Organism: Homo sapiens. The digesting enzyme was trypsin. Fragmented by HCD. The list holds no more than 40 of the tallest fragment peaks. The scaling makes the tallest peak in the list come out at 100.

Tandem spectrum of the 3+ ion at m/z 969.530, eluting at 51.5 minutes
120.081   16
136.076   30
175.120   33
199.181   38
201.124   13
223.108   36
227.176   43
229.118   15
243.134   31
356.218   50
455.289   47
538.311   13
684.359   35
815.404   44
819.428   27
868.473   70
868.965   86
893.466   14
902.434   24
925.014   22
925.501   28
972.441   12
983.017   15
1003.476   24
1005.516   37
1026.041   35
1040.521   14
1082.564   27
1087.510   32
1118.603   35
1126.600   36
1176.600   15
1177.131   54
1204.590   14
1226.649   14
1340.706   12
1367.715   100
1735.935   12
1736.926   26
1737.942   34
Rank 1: LLEVVTSISDIPTGIPVHLELASMTNR via the M+1 peak
Match confidence: 90%
Modifications: none
Chemical formula: C128H217N33O41S
Bond coverage: 10 of 26
Protein's organism: Homo sapiens
Residues whose order the peaks leave open: T6-S7, S9-D10, P12-I15, P16-N26
Ion assignments: 175.120 is y1 | 199.181 is a2 | 201.124 is int. VT | 227.176 is b2 | 229.118 is int. EV | 243.134 is int. LE | 356.218 is b3 | 455.289 is b4 | 684.359 is y12^2 | 868.473 is y16^2 | 925.014 is y17^2 | 1026.041 is y19^2 | 1082.564 is y20^2 | 1176.600 is y22^2 | 1367.715 is y12 | 1735.935 is y16 | 1736.926 is y16 iso1 | 1737.942 is y16 iso2